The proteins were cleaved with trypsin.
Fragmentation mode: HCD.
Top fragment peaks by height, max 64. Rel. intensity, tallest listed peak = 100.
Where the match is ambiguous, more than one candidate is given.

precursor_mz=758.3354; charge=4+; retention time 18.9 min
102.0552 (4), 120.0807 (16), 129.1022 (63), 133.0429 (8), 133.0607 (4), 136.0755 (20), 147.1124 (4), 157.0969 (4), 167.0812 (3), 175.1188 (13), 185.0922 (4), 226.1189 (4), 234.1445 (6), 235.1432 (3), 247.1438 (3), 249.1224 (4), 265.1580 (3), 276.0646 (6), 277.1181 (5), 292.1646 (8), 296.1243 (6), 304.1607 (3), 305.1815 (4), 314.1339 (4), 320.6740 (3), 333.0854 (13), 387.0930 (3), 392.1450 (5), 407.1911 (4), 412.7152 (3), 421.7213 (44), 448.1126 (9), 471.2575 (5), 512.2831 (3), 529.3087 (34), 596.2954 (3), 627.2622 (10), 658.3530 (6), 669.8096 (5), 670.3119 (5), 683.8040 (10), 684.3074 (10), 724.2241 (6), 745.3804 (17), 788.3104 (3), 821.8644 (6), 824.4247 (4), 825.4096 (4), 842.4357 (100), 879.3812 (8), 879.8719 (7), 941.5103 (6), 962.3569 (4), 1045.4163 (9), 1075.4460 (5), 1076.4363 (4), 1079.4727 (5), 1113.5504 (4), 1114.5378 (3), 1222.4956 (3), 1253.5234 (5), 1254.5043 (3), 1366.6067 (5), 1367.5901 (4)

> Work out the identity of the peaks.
{"175.1188": "y1+", "304.1607": "y2+", "529.3087": "y4+", "265.1580": "y4++", "658.3530": "y5+", "745.3804": "y6+", "842.4357": "y7+", "421.7213": "y7++", "941.5103": "y8+", "471.2575": "y8++", "1113.5504": "y10+", "1253.5234": "b10+", "627.2622": "b10++", "1366.6067": "b11+", "683.8040": "b11++", "821.8644": "b13++", "879.3812": "b14++", "1045.4163": "b17++", "512.2831": "y4-NH3+", "320.6740": "y5-H2O++", "824.4247": "y7-H2O+", "825.4096": "y7-NH3+", "412.7152": "y7-H2O++", "296.1243": "b5-NH3++", "157.0969": "int PS-CO", "167.0812": "int PS-H2O", "185.0922": "int PS", "249.1224": "int FE-CO", "276.0646": "int DC[+57.0215]", "277.1181": "int FE", "314.1339": "int PSE", "333.0854": "int DC[+57.0215]G", "392.1450": "int FED", "448.1126": "int DC[+57.0215]GD", "102.0552": "imm(E)", "120.0807": "imm(F)", "133.0429": "imm(C(cam))", "136.0755": "imm(Y)", "684.3074": "b11++ isotope"}

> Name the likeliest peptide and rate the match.
[+43.0058]-YKDSAQRDDMIFEDC[+57.0215]GDVPSEPKER (99%)

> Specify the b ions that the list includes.
b10, b11, b13, b14 and b17.

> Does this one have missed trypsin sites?
Cleavage was missed after K2, R7 and K23, for a total of 3.

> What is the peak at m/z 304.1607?
That's y2+ at m/z 304.1607, in other words the last 2 residues (ER), charge 1+.

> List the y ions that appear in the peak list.
y1, y2, y4, y5, y6, y7, y8 and y10.